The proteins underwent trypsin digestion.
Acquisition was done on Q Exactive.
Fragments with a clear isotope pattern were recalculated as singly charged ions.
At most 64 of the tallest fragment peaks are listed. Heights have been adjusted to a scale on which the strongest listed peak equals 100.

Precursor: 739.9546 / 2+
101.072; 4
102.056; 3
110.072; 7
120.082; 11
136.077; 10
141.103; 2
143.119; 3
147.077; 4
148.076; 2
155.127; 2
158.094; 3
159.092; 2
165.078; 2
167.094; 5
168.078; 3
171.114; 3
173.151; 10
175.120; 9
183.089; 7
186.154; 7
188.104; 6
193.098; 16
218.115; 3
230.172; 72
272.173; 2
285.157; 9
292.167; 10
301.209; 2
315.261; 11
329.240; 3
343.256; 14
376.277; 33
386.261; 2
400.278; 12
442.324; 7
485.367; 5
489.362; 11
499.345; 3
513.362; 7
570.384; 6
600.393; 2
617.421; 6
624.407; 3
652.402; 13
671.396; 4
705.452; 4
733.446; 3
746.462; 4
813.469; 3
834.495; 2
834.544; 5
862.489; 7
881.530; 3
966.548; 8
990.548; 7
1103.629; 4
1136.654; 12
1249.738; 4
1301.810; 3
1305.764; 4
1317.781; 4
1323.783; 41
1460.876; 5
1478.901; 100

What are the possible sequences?
(tmt)-LGLGYEQLK(tmt)
Confidence: 99%

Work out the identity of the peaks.
y1 (376.28); y2 (489.36); y3 (617.42); y4 (746.46); y6 (966.55); y8 (1136.65); b1 (343.26); b2 (400.28); b3 (513.36); b4 (570.38); b5 (733.45); b6 (862.49); b7 (990.55); b8 (1103.63); y3-NH3 (600.39); a1 (315.26); a3 (485.37); a5 (705.45); a6 (834.50); precursor (1478.90); imm(Q) (101.07); imm(E) (102.06); imm(Y) (136.08); whole tag (230.17)

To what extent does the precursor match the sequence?
m/z calculated: 739.9528. Resulting error: +2.5 ppm.

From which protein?
CoA transferase (H16_B1449, Q0K187), residues 114 to 122.

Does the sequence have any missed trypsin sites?
None were missed.